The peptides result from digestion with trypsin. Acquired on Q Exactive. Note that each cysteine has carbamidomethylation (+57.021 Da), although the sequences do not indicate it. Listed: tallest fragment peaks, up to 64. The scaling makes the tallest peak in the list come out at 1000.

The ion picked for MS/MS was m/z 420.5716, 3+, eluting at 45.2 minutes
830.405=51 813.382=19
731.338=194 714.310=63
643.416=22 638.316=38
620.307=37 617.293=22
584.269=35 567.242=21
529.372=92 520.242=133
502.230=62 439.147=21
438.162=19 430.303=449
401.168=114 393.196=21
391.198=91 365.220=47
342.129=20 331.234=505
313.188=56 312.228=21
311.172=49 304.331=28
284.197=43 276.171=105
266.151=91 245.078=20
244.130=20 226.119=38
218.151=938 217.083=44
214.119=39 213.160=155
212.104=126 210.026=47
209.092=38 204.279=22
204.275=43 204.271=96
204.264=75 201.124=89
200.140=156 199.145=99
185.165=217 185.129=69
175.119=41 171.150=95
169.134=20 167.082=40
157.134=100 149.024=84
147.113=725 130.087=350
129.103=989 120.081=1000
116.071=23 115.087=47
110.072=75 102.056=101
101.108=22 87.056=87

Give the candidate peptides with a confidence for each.
FKDEPNVVIAK - 99%

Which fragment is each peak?
  120.081 immonium F
  129.103 y1-H2O
  218.151 y2
  147.113 y1
  331.234 y3
  430.303 y4
  130.087 y1-NH3
  185.165 internal VI-CO
  731.338 b6
  200.140 y2-H2O
  213.160 internal VI
  520.242 b4
  212.104 internal PN
  276.171 b2
  102.056 immonium E
  157.134 internal IA-CO
  199.145 internal VV
  171.150 internal VV-CO
  529.372 y5
  391.198 b3
  201.124 y2-NH3
  87.056 immonium N
  185.129 internal IA
  714.310 b6-NH3
  502.230 b4-H2O
  313.188 internal NVV
  830.405 b7
  311.172 internal PNV
  217.083 internal DE-CO
  284.197 internal VIA
  214.119 internal NV
  617.293 b5
  101.108 immonium K
  643.416 y6
  312.228 internal VVI
  342.129 internal DEP
  245.078 internal DE
  244.130 internal KD
  813.382 b7-NH3

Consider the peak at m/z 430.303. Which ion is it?
Ion y4 is the peak at m/z 430.303: the last 4 residues (VIAK), charge 1+.

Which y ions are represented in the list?
y1, y2, y3, y4, y5 and y6.

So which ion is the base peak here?
Ion immonium F is the peak at m/z 120.081: the immonium ion of phenylalanine.

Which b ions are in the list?
b2, b3, b4, b5, b6 and b7.